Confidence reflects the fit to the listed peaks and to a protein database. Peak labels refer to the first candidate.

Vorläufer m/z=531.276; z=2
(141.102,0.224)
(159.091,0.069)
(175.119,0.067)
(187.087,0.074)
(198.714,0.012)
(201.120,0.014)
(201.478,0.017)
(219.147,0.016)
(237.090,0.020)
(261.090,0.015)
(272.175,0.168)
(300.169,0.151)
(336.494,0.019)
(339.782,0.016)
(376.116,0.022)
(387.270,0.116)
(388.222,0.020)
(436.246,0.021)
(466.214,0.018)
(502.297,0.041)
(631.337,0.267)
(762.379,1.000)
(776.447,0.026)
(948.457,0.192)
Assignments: 175.119 -> y1 +R, 387.270 -> y3 +VI, 502.297 -> y4 +D, 631.337 -> y5 +E, 762.379 -> y6 +M, 948.457 -> y7 +W, 300.169 -> b2 +LW, 466.214 -> y7-NH3++, 272.175 -> a2, 261.090 -> ME internal, 376.116 -> MED internal, 159.091 -> Imm-W
Top hit: LWMEDVIR [0.99]
PTMs: none; Calculated mass: 1060.5376 Da; Matched intensity: 82%; Bond coverage: 6 of 7; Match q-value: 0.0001; Protein: Spectrin beta chain, non-erythrocytic 1 (SPTBN1, Q01082); Peptide ends: one end was not made by the enzyme

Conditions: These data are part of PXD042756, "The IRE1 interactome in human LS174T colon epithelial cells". Species: Homo sapiens. Recorded for this sample: strain: LS174T; material: colon epithelial cell line. Digestion was done with trypsin. These spectra were measured on Q Exactive. The peak lists were processed by MaxQuant, which moves fragments of known charge to their 1+ m/z.